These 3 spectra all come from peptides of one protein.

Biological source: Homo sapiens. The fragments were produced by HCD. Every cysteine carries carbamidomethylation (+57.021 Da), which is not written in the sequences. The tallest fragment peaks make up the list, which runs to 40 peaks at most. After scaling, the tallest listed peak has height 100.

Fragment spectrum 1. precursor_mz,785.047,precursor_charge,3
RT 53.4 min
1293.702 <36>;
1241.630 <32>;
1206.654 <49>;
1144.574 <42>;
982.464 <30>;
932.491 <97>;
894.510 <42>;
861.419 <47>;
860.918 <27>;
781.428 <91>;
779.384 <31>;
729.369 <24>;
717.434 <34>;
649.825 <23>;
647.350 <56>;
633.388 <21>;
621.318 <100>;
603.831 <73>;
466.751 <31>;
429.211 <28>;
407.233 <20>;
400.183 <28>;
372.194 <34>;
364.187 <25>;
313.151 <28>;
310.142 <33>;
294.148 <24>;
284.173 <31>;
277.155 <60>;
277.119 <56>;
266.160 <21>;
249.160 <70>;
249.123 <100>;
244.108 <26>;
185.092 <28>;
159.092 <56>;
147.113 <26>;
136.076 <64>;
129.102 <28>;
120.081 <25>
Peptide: EFLGWYTTGGPPDPSDIHVHK
Est. probability: 99%
Assignments:
1293.702 <36> <?>;
1241.630 <32> <y11>;
1206.654 <49> <?>;
1144.574 <42> <y10>;
982.464 <30> <y18²⁺>;
932.491 <97> <y8>;
894.510 <42> <?>;
861.419 <47> <y16²⁺ iso1>;
860.918 <27> <y16²⁺>;
781.428 <91> <?>;
779.384 <31> <y15²⁺>;
729.369 <24> <?>;
717.434 <34> <?>;
649.825 <23> <y12²⁺>;
647.350 <56> <?>;
633.388 <21> <y5>;
621.318 <100> <y11²⁺>;
603.831 <73> <?>;
466.751 <31> <y8²⁺>;
429.211 <28> <b4-H2O>;
407.233 <20> <?>;
400.183 <28> <?>;
372.194 <34> <b3-H2O>;
364.187 <25> <?>;
313.151 <28> <int TGGP>;
310.142 <33> <int PPD>;
294.148 <24> <?>;
284.173 <31> <y2>;
277.155 <60> <?>;
277.119 <56> <b2>;
266.160 <21> <y2-H2O>;
249.160 <70> <?>;
249.123 <100> <a2>;
244.108 <26> <int GW>;
185.092 <28> <int PS>;
159.092 <56> <imm(W)>;
147.113 <26> <y1>;
136.076 <64> <imm(Y)>;
129.102 <28> <y1-H2O>;
120.081 <25> <imm(F)>

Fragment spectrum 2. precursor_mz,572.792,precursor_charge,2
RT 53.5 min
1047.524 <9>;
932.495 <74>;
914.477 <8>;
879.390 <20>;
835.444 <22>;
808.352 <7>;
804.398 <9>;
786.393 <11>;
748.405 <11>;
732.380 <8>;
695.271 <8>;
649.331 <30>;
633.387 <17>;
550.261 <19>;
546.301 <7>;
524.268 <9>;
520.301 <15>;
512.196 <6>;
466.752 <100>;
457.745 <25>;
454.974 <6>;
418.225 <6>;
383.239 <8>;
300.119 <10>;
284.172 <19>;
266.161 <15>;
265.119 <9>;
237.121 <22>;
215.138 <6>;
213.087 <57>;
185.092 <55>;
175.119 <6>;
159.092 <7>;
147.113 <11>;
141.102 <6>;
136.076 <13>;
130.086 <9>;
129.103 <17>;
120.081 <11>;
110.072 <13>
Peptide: PDPSDIHVHK
Est. probability: 99%
Assignments:
1047.524 <9> <y9>;
932.495 <74> <y8>;
914.477 <8> <y8-H2O>;
879.390 <20> <?>;
835.444 <22> <y7>;
808.352 <7> <?>;
804.398 <9> <?>;
786.393 <11> <?>;
748.405 <11> <y6>;
732.380 <8> <?>;
695.271 <8> <?>;
649.331 <30> <int PSDIHV>;
633.387 <17> <y5>;
550.261 <19> <int PSDIH>;
546.301 <7> <?>;
524.268 <9> <y9²⁺>;
520.301 <15> <y4>;
512.196 <6> <b5>;
466.752 <100> <y8²⁺>;
457.745 <25> <y8-H2O²⁺>;
454.974 <6> <?>;
418.225 <6> <y7²⁺>;
383.239 <8> <y3>;
300.119 <10> <int DPS>;
284.172 <19> <y2>;
266.161 <15> <y2-H2O>;
265.119 <9> <?>;
237.121 <22> <?>;
215.138 <6> <?>;
213.087 <57> <b2>;
185.092 <55> <a2>;
175.119 <6> <?>;
159.092 <7> <?>;
147.113 <11> <y1>;
141.102 <6> <?>;
136.076 <13> <?>;
130.086 <9> <y1-NH3>;
129.103 <17> <y1-H2O>;
120.081 <11> <?>;
110.072 <13> <imm(H)>

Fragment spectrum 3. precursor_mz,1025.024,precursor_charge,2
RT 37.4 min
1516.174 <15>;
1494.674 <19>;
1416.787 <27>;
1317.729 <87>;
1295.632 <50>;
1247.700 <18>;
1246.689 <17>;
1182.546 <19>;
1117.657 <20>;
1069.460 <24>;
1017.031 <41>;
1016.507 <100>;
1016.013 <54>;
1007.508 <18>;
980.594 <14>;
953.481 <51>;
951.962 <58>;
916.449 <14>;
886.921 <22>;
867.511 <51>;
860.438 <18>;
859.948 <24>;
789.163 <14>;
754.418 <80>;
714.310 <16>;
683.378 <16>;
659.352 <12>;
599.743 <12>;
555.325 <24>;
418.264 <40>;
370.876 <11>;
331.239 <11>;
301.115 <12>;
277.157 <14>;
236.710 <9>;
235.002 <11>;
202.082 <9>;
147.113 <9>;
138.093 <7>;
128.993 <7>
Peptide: GSGENSTVAEHLIAQHSAIK
Est. probability: 99%
Assignments:
1516.174 <15> <?>;
1494.674 <19> <?>;
1416.787 <27> <y13>;
1317.729 <87> <y12>;
1295.632 <50> <b13>;
1247.700 <18> <y11 iso1>;
1246.689 <17> <y11>;
1182.546 <19> <b12>;
1117.657 <20> <y10>;
1069.460 <24> <b11>;
1017.031 <41> <?>;
1016.507 <100> <parent-NH3²⁺>;
1016.013 <54> <parent-H2O²⁺>;
1007.508 <18> <?>;
980.594 <14> <y9>;
953.481 <51> <?>;
951.962 <58> <b19²⁺>;
916.449 <14> <?>;
886.921 <22> <b18-NH3²⁺>;
867.511 <51> <y8>;
860.438 <18> <?>;
859.948 <24> <y16²⁺>;
789.163 <14> <?>;
754.418 <80> <y7>;
714.310 <16> <b8-H2O>;
683.378 <16> <y6>;
659.352 <12> <?>;
599.743 <12> <?>;
555.325 <24> <y5>;
418.264 <40> <y4>;
370.876 <11> <?>;
331.239 <11> <y3>;
301.115 <12> <int GEN>;
277.157 <14> <?>;
236.710 <9> <?>;
235.002 <11> <?>;
202.082 <9> <b3>;
147.113 <9> <y1>;
138.093 <7> <?>;
128.993 <7> <?>

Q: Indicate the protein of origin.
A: COP9 signalosome complex subunit 6 (COPS6, Q7L5N1).

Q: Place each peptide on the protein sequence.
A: EFLGWYTTGGPPDPSDIHVHK (120-140), PDPSDIHVHK (131-140), GSGENSTVAEHLIAQHSAIK (210-229).

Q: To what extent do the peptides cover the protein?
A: 41 of 327 residues covered (13%).